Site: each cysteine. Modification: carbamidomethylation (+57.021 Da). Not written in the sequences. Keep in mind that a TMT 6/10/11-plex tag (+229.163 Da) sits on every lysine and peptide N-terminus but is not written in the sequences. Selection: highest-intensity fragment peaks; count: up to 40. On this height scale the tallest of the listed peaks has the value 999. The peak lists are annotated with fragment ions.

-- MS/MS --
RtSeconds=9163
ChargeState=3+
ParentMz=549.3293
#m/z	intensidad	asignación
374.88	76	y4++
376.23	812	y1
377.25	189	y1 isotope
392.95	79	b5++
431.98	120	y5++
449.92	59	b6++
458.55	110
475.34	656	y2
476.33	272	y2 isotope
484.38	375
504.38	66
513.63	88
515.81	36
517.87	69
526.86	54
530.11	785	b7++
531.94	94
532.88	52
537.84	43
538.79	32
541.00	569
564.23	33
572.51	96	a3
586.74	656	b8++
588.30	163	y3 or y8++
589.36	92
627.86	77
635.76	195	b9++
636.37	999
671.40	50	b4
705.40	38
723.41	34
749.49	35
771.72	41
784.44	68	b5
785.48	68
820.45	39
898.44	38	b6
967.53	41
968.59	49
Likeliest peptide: IQEALNCLVK (confidence 99%)
Theoretical neutral mass: 1644.9639 Da
Share of listed intensity explained: 58%
Protein's organism: Homo sapiens
Order taken from the database: I1-A4

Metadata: Sample species: Homo sapiens. Sample details: run type: fraction series; strain: Jurkat; material: cells; health: T-cell acute lymphoblastic leukemia cell line; time: 4 hours; tmt channels: vehicle (DMSO) x3, ALV1 1 µM, ALV2 1 µM; fraction: 1. The sample was digested using trypsin. Mass spectrometer Orbitrap Fusion Lumos, fragmentation CID. Fragment m/z values are accurate only to about 0.5.